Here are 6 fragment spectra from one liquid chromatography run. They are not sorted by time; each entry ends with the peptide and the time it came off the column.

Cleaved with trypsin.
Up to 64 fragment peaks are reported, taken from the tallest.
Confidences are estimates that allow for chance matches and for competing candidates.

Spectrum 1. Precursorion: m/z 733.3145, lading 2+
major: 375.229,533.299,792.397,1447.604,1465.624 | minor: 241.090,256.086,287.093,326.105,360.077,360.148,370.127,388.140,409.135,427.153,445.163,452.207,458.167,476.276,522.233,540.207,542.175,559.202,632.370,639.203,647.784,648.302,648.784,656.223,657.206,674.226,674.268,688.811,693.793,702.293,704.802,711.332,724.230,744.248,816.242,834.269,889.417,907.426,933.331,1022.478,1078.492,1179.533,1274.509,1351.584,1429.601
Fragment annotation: [(287.093, "b4"), (360.148, "a5"), (370.127, "b5-H2O"), (375.229, "y3"), (388.140, "b5"), (427.153, "b6-H2O"), (445.163, "b6"), (476.276, "y4"), (533.299, "y5"), (542.175, "b7-NH3"), (559.202, "b7"), (632.370, "y6"), (647.784, "y12^2"), (656.223, "b8-H2O"), (657.206, "b8-NH3"), (674.226, "b8"), (704.802, "y14^2"), (792.397, "y7"), (816.242, "b9-H2O"), (834.269, "b9"), (889.417, "y8-H2O"), (907.426, "y8"), (933.331, "b10"), (1078.492, "y10"), (1179.533, "y11"), (1274.509, "b14-NH3"), (1351.584, "y13"), (1465.624, "parent")]
Possible identities: {"GGGDTGNDC[+57.0215]VGTSIR": "99%"}
Elution time: 11.0 minutes

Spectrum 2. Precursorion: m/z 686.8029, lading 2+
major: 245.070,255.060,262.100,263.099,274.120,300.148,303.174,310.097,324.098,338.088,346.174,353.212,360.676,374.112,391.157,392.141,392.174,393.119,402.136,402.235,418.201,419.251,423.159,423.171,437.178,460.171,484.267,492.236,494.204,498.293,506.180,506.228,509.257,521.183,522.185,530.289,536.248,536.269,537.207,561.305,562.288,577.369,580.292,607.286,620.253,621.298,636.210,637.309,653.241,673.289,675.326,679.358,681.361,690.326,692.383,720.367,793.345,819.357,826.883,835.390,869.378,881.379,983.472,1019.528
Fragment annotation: [(245.070, "y2-NH3"), (262.100, "y2"), (274.120, "b2"), (374.112, "y3-NH3"), (391.157, "internal FEN"), (392.141, "internal DFE"), (437.178, "b3"), (494.204, "internal C[+57.0215]YVA"), (506.180, "internal DFEN"), (521.183, "y4-NH3"), (536.248, "b4"), (607.286, "b5"), (636.210, "y5-NH3"), (653.241, "y5"), (720.367, "b6"), (819.357, "y7-H2O"), (835.390, "b7")]
Possible identities: {"LC[+57.0215]YVALDFENE": "99%"}
Elution time: 68.8 minutes

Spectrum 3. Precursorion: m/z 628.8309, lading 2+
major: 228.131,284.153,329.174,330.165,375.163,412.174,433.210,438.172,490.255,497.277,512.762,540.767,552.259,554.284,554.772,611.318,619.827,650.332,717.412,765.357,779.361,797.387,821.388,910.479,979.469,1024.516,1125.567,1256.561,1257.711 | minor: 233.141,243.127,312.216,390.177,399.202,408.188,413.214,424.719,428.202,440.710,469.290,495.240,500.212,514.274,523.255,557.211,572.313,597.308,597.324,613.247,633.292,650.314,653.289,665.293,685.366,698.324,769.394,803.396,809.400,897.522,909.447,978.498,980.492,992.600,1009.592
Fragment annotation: [(228.131, "internal IN"), (330.165, "y3-NH3"), (399.202, "b7^2"), (438.172, "internal HNGE"), (440.710, "y8-NH3^2"), (469.290, "a4"), (490.255, "y9-NH3^2"), (497.277, "b4"), (512.762, "b9^2"), (554.284, "b10-H2O^2"), (554.772, "b10-NH3^2"), (611.318, "b5"), (619.827, "parent-H2O^2"), (650.332, "b6-H2O"), (769.394, "a7"), (797.387, "b7"), (910.479, "b8"), (978.498, "y9-H2O"), (979.469, "y9-NH3"), (1024.516, "b9"), (1125.567, "b10")]
Possible identities: {"FIVHNGEINTI": "98%"}
Elution time: 41.9 minutes

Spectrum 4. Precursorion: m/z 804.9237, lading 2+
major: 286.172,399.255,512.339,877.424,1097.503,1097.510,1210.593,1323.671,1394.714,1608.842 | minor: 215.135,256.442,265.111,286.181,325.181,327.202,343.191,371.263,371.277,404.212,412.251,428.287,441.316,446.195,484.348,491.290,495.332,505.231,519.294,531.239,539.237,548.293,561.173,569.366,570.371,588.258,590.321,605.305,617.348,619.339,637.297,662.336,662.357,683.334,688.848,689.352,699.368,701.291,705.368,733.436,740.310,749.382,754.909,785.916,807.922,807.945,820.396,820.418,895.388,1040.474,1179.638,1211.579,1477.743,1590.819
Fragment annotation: [(215.135, "b2"), (286.172, "b3"), (371.263, "a4"), (399.255, "b4"), (484.348, "a5"), (512.339, "b5"), (548.293, "y5"), (569.366, "b6"), (605.305, "y6"), (662.336, "y13^2"), (688.848, "y14-H2O^2"), (689.352, "y14-NH3^2"), (820.396, "y8"), (877.424, "y9"), (1040.474, "y10"), (1097.510, "y11"), (1210.593, "y12"), (1323.671, "y13"), (1394.714, "y14"), (1477.743, "b15"), (1608.842, "parent")]
Possible identities: {"TIAIIGYGSQGHAHAL": "99%"}
Elution time: 38.5 minutes

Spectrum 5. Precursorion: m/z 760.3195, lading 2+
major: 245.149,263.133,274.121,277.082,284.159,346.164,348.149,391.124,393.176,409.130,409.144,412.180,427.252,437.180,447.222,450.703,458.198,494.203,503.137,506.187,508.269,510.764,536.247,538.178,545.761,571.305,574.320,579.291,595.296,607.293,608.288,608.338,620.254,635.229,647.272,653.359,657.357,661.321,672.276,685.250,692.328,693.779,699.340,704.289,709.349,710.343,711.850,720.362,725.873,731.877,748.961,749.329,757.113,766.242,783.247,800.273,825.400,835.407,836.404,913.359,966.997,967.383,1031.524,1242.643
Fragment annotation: [(274.121, "b2"), (277.082, "y2-H2O"), (391.124, "y3-H2O"), (409.144, "y3"), (437.180, "b3"), (447.222, "internal ALDF"), (494.203, "internal C[+57.0215]YVA"), (506.187, "internal DFEN"), (536.247, "b4"), (538.178, "y4"), (579.291, "a5"), (607.293, "b5"), (685.250, "y5"), (720.362, "b6"), (783.247, "y6-NH3"), (800.273, "y6"), (835.407, "b7"), (913.359, "y7"), (967.383, "y8-NH3")]
Possible identities: {"LC[+57.0215]YVALDFENEM[+15.9949]": "99%"}
Elution time: 67.9 minutes

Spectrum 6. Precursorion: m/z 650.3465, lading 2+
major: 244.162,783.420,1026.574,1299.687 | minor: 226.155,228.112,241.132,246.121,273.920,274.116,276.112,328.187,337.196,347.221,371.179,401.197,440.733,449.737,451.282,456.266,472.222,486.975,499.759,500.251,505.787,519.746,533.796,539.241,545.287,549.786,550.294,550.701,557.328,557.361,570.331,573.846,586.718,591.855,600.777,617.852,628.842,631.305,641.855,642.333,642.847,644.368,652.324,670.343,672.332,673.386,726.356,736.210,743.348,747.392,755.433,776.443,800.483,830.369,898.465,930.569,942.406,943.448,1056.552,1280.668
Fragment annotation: [(226.155, "y2-H2O"), (244.162, "y2"), (246.121, "a2"), (274.116, "b2"), (328.187, "y6-NH3^2"), (371.179, "b3"), (456.266, "y8-H2O^2"), (472.222, "b8^2"), (557.361, "y5"), (570.331, "y10^2"), (743.348, "b6"), (800.483, "y7"), (830.369, "b7"), (943.448, "b8"), (1026.574, "y9"), (1056.552, "b9"), (1299.687, "parent")]
Possible identities: {"C[+57.0215]LPEKDSLLPK": "99%"}
Elution time: 24.6 minutes